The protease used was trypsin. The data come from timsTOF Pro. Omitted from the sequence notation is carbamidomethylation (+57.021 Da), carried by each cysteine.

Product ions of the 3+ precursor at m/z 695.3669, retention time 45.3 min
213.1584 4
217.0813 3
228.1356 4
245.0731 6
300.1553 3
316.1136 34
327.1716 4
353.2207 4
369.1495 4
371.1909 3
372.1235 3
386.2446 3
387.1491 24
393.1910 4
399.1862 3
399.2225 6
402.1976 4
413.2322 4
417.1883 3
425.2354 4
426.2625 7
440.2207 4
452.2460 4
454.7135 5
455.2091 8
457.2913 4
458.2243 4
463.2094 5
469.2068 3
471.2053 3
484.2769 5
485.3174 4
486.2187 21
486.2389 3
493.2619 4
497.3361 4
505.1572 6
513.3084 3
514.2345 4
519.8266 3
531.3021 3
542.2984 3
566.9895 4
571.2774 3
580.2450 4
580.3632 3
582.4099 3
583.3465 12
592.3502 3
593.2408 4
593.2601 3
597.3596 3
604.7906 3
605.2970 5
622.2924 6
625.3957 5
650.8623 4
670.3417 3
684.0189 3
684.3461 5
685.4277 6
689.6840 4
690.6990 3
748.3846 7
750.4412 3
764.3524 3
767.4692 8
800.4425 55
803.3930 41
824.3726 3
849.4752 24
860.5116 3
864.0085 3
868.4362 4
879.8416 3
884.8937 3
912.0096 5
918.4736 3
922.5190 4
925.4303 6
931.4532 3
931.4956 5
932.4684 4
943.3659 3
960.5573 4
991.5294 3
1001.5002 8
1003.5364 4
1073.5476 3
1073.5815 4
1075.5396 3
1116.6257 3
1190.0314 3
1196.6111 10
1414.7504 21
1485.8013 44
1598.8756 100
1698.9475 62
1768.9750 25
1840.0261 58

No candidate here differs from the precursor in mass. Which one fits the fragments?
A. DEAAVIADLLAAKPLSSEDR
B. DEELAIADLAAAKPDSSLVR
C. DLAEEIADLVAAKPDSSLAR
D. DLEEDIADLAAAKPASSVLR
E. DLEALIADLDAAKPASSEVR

A, namely DEAAVIADLLAAKPLSSEDR. In terms of matched b and y ions, the counts are 16 for A, 2 for B, 1 for C, 1 for D and 0 for E.

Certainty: confident
Fragment assignments: 1598.8756 is y15; 1840.0261 is y18; 1485.8013 is y14; 803.3930 is y7; 316.1136 is b3; 1768.9750 is y17; 849.4752 is y16++; 387.1491 is b4; 1414.7504 is y13; 486.2187 is b5; 399.2225 is int VIAD; 245.0731 is b2; 931.4956 is y8; 912.0096 is y18-NH3++; 393.1910 is y7-H2O++; 213.1584 is int VI; 458.2243 is a5; 402.1976 is y7++; 689.6840 is precursor-NH3+++; 217.0813 is a2; 593.2601 is y5; 670.3417 is b7; 1073.5476 is y10; 371.1909 is int EAAV; 300.1553 is int IAD